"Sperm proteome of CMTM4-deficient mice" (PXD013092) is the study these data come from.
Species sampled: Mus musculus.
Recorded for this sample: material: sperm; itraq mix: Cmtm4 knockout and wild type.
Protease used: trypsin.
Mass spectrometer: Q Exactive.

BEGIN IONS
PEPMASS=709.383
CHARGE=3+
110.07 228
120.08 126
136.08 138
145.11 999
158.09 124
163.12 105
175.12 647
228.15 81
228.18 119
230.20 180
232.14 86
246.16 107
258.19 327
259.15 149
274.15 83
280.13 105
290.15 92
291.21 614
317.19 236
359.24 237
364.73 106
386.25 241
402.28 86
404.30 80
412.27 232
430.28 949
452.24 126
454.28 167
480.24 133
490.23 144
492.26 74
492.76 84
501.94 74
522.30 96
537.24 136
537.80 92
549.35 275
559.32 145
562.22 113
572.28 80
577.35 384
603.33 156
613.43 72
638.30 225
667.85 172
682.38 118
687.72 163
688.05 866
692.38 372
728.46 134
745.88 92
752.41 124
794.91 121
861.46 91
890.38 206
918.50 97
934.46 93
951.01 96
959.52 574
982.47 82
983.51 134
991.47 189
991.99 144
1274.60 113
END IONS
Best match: [+144.1021]-M[+15.9949]LK[+144.1021]DEMNK[+144.1021]EIEAAR - 90%
Modifications: an iTRAQ 4-plex tag on the N-terminus, oxidation on M1, an iTRAQ 4-plex tag on K3 and an iTRAQ 4-plex tag on K8
Formula: C81[13C]9H156N23[15N]3O28S2
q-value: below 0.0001
Protein match: Outer dense fiber protein 2 (Odf2, A3KGV1)
Protein's organism: Mus musculus
Observed mass: 2125.127 Da
Residues whose order the peaks leave open: M1-L2, K3-D4, N7-E9, I10-E11
Annotation:
* 145.11 = cleaved tag
* 158.09 = y1-17
* 175.12 = y1
* 228.15 = y2-18
* 246.16 = y2
* 317.19 = y3
* 452.24 = b5-18^2
* 537.80 = y8^2
* 559.32 = y5
* 603.33 = y9^2
* 613.43 = b3-64
* 667.85 = y10^2
* 688.05 = p-64^3
* 728.46 = b4-64
* 861.46 = y12^2